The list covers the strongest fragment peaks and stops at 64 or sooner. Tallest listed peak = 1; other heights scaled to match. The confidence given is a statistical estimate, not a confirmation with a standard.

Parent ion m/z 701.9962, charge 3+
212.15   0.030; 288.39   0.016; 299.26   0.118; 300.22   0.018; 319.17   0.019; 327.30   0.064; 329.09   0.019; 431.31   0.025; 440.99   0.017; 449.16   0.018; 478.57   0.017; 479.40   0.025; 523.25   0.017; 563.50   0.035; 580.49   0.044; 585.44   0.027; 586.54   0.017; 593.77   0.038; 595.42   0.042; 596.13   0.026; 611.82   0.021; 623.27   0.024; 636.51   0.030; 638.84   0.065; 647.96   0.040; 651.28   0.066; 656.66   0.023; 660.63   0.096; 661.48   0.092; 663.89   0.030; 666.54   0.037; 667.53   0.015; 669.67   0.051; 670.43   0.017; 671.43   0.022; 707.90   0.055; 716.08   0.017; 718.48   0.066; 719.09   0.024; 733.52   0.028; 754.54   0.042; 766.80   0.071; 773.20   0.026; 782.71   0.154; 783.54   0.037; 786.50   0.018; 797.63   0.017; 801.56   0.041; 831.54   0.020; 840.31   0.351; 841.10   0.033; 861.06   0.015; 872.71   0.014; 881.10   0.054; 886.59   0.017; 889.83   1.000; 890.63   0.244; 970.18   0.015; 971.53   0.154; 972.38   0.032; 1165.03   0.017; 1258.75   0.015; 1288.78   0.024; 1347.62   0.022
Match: YYVDEDRPSYQQEKQR (secure)
Mods: none
Elemental formula: C91H134N26O32
Calculated monoisotopic mass: 2102.9657 Da
Matched intensity: 48%
Observed mass: 2102.967 Da
Labelled peaks:
299.26: a2
327.30: b2
431.31: y3
563.50: b9^2
660.63: y10^2
671.43: y5-NH3
782.71: y12^2
840.31: y13^2
889.83: y14^2

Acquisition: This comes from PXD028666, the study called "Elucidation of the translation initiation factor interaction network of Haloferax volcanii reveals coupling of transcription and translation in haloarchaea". Organism(s): Haloferax volcanii. Sample details: material: cytoplasmic extract, nickel affinity eluate; extract: His6-tag co-affinity isolation, tryptic digest. Proteins were subjected to digestion with trypsin. MS2 spectra: CID, acquired on LTQ Orbitrap Velos. Fragments were measured at unit resolution, so match them within 0.5 m/z.